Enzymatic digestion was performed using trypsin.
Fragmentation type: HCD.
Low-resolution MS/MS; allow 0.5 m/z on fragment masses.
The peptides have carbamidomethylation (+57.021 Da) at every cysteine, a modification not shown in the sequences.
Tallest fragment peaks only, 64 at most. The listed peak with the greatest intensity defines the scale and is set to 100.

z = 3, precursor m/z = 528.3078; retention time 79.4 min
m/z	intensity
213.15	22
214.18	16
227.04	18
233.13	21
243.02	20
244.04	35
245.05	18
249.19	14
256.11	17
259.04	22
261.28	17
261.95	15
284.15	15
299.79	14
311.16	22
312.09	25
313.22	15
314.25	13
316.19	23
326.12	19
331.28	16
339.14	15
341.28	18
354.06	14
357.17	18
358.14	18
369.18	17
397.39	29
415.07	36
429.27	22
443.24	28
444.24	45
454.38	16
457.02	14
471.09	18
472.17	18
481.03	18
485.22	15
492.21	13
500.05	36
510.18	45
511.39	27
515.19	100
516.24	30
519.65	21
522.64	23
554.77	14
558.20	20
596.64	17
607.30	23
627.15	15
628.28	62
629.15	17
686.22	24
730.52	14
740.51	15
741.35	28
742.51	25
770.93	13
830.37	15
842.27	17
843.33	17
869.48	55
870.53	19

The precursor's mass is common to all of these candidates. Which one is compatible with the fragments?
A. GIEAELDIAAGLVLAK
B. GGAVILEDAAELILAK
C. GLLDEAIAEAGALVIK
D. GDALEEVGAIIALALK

D fits best. The b and y ions that match come to 5 for A, 6 for B, 2 for C and 12 for D.

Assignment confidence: high
Ion assignments: y4 at 444.24, y5 at 515.19, y6 at 628.28, y7 at 741.35, y9 at 869.48, b3 at 244.04, b9 at 842.27, y2-NH3 at 243.02, a7 at 686.22, y5 M+1 at 516.24, y6 M+1 at 629.15, y9 M+1 at 870.53